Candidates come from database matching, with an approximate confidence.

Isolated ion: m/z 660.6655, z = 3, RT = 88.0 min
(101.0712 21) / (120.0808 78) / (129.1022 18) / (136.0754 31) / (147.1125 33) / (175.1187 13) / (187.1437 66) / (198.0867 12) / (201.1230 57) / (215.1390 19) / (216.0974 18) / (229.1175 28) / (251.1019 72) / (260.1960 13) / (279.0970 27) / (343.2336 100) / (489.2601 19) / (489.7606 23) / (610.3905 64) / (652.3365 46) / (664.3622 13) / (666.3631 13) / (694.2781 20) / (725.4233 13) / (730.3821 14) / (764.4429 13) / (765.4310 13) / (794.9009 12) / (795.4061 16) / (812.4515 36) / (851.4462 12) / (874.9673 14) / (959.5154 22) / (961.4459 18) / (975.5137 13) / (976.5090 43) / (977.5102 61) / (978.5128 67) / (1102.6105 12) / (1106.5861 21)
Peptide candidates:
1) DYIEEEVTDEKGNVVLK [highly likely, 90%]
Modifications: none
Theoretical neutral mass: 1978.9735 Da
Precursor mass error: +0.6 ppm
Explained intensity: 22%
Backbone bonds with an ion: 6 of 16
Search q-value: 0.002
Measured neutral mass: 1978.975 Da
Stretches of unproven order: D1-Y2, E5-V7, T8-V15
Annotated peaks: 129.1022 is y1-H2O+; 136.0754 is imm. Y; 147.1125 is y1+; 251.1019 is a2+; 260.1960 is y2+; 279.0970 is b2+; 730.3821 is y13++; 794.9009 is y14++; 795.4061 is y14++ isotope; 851.4462 is y15++; 1102.6105 is y10+

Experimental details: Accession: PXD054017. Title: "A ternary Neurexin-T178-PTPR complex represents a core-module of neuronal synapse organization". Organisms in this study: Mus musculus and Rattus norvegicus. Brain or neuron membrane fractions solubilized in CL-91, affinity-purified, run briefly on SDS-PAGE, lanes cut in two sections, in-gel trypsin digest; nanoLC C18, acetic acid/acetonitrile gradient, Orbitrap Elite (CID top10) or Q Exactive HF-X (HCD top25), positive mode. Sample details: material: brain membrane fraction; treatment: none (input membranes); method: Q Exactive HF-X, HCD top25. The digestion used trypsin. Fragmentation = HCD.